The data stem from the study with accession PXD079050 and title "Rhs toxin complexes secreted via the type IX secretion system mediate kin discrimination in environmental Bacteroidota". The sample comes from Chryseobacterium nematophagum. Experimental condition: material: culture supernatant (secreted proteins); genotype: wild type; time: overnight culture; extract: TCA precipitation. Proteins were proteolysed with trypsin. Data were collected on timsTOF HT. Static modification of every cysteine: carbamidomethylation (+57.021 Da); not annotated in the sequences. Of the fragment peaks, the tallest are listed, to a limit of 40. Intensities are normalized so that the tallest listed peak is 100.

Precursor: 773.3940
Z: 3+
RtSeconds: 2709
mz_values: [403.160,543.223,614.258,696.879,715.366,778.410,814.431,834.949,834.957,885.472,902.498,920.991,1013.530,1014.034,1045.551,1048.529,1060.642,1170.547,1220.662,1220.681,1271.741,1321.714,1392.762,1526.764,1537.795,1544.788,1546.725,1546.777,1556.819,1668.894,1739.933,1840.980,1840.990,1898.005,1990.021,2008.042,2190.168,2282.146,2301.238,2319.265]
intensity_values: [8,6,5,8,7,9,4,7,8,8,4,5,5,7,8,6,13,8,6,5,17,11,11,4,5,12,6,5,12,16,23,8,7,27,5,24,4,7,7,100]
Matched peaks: 1220.662 is y11; 1321.714 is y12; 1392.762 is y13; 696.879 is y13++; 778.410 is y14++; 1668.894 is y15; 834.949 is y15++; 1739.933 is y16; 1840.980 is y17; 920.991 is y17++; 1898.005 is y18; 1013.530 is y19++; 1537.795 is y14-H2O; 2008.042 is y19-H2O; 403.160 is b3-H2O; 1014.034 is y19++ 13C
Peptide: EYQGTALYATGNTDKFLANLK
Match probability: 0.90
Modifications: none
Calculated monoisotopic mass: 2317.1590 Da
Mass error: +0.5 ppm
Share of listed intensity explained: 40%
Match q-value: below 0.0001
Order not fixed by the main ion series: E1-Y2, G11-K21